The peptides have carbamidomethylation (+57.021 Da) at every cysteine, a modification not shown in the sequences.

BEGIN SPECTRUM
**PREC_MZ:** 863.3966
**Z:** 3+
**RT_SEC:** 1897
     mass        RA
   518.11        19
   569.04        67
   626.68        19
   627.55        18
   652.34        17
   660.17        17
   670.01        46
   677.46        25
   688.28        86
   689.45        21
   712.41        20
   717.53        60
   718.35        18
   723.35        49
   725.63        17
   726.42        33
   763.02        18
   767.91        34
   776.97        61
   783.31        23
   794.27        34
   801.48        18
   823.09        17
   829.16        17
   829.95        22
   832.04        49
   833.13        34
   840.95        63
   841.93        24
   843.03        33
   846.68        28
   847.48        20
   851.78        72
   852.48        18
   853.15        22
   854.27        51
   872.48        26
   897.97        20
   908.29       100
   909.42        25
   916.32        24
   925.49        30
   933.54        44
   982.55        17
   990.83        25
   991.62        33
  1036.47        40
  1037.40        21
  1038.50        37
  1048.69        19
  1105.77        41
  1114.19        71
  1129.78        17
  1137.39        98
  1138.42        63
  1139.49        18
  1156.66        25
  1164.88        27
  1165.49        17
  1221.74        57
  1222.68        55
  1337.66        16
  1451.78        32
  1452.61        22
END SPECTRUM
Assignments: 626.68 is b11(2+), 670.01 is b12(2+), 677.46 is b6, 723.35 is y6, 726.42 is b13(2+), 776.97 is b14(2+), 794.27 is y7, 840.95 is b15(2+), 897.97 is b16(2+), 908.29 is y8, 909.42 is y8+i, 933.54 is b17(2+), 990.83 is b18(2+), 1036.47 is y9, 1048.69 is b19(2+), 1114.19 is b20(2+), 1137.39 is y10, 1164.88 is b21(2+), 1221.74 is b22(2+), 1337.66 is y12, 1451.78 is b13
Proposed sequence: AQIHNIMDNVDSITQNADDMTNK
Match confidence: firm
Theoretical neutral mass: 2587.1643 Da
Mass error: +1.4 ppm
Intensity explained: 41%
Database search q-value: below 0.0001

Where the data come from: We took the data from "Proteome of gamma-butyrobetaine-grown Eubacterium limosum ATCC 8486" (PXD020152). Source organism: Eubacterium limosum. The enzyme used for digestion was trypsin. Data were collected on Orbitrap Fusion. Fragment m/z values are accurate only to about 0.5.